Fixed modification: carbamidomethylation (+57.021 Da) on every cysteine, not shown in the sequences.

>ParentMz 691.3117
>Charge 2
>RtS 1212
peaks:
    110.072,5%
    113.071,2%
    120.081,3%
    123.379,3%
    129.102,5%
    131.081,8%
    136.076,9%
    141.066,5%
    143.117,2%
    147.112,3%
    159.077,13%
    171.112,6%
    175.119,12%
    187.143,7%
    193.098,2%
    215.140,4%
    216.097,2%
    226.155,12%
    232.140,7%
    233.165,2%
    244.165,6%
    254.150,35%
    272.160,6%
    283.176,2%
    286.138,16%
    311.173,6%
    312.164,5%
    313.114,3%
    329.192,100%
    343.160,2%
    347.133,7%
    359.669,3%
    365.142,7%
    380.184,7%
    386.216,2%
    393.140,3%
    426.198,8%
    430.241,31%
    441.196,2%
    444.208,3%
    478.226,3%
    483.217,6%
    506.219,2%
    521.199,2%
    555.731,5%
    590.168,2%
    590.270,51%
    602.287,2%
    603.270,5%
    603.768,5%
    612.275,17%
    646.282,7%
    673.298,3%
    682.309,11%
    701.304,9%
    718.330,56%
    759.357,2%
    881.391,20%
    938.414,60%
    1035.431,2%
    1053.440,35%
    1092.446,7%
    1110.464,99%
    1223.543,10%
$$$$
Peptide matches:
1) GTIGDGYQCTPGR: 99%
Modifications: only the fixed ones
Calculated monoisotopic mass: 1380.6092 Da
Precursor error: -0.3 ppm
Cleavages seen: 10 of 12
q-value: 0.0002
Source protein: Cartilage oligomeric matrix protein (PSYICH_LOCUS14746, A0A9P0D3E7)
Location: 329-341
Taxon: Psylliodes chrysocephalus
Order not fixed by the main ion series: G1-T2, G4-D5
Fragment annotation: 131.081: a2, 136.076: imm Y, 141.066: b2-H2O, 143.117: IG-CO internal, 159.077: b2, 171.112: IG internal, 175.119: y1, 187.143: TI-CO internal, 215.140: TI internal, 232.140: y2, 244.165: a3, 254.150: b3-H2O, 272.160: b3, 286.138: IGD internal, 311.173: b4-H2O, 312.164: y3-NH3, 329.192: y3, 343.160: IGDG internal, 359.669: y6^2, 393.140: GDGY internal, 426.198: b5-H2O, 430.241: y4, 441.196: y7^2, 444.208: b5, 483.217: b6-H2O, 555.731: y10^2, 590.270: y5, 603.270: y11-H2O^2, 603.768: y11-NH3^2, 612.275: y11^2, 646.282: b7-H2O, 682.309: parent-H2O^2, 701.304: y6-NH3, 718.330: y6, 881.391: y7, 938.414: y8, 1035.431: b10-H2O, 1053.440: b10, 1092.446: y10-H2O, 1110.464: y10, 1223.543: y11

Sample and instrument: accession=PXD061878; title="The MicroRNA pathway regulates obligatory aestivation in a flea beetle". The biological source of the sample is Psylliodes chrysocephalus. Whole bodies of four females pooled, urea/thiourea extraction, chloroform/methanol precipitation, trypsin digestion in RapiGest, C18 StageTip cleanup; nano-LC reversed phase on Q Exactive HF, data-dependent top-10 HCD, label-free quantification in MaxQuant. Conditions of this sample: material: whole body, adult females (pool of 4). Digestion of the proteins employed trypsin. The spectra were recorded with HCD fragmentation.